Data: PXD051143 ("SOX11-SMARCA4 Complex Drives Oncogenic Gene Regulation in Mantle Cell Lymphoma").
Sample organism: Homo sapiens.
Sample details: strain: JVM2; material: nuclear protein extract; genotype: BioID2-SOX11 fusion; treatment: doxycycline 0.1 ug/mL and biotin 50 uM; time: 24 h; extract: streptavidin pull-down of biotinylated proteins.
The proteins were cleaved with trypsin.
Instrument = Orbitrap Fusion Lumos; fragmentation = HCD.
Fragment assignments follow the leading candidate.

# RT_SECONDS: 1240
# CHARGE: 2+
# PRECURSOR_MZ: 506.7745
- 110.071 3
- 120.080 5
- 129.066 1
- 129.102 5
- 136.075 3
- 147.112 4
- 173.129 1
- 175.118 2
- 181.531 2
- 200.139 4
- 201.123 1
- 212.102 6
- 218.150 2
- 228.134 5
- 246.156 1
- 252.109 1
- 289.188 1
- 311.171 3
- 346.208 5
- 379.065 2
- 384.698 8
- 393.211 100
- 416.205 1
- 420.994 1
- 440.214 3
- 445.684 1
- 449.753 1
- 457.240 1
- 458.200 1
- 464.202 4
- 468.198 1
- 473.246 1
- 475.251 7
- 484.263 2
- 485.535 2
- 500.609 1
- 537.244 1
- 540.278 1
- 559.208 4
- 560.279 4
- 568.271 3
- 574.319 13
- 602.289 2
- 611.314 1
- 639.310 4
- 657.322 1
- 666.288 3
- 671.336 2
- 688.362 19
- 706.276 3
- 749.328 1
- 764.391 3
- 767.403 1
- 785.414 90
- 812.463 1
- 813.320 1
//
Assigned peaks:
| m/z | ion |
|---|---|
| 147.112 | y1 +K |
| 218.150 | y2 +A |
| 289.188 | y3 +A |
| 346.208 | y4 +G |
| 475.251 | y5 +E |
| 574.319 | y6 +V |
| 688.362 | y7 +N |
| 785.414 | y8 +P |
| 393.211 | y8²⁺ |
| 449.753 | y9²⁺ +I |
| 228.134 | b3 +GGI |
| 129.102 | y1-H2O |
| 201.123 | y2-NH3 |
| 457.240 | y5-H2O |
| 671.336 | y7-NH3 |
| 767.403 | y8-H2O |
| 384.698 | y8-NH3²⁺ |
| 200.139 | a3 |
| 129.066 | int GA |
| 212.102 | int PN |
| 311.171 | int PNV |
| 440.214 | int PNVE |
| 568.271 | int PNVEGA |
Putative IDs:
- GGIPNVEGAAK, 99%
Elemental formula: C43H73N13O15
Precursor mass error: -0.5 ppm
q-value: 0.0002
Protein match: Guanine nucleotide-binding protein-like 3 (GNL3, Q9BVP2)
Organism: Homo sapiens
Order not fixed by the main ion series: none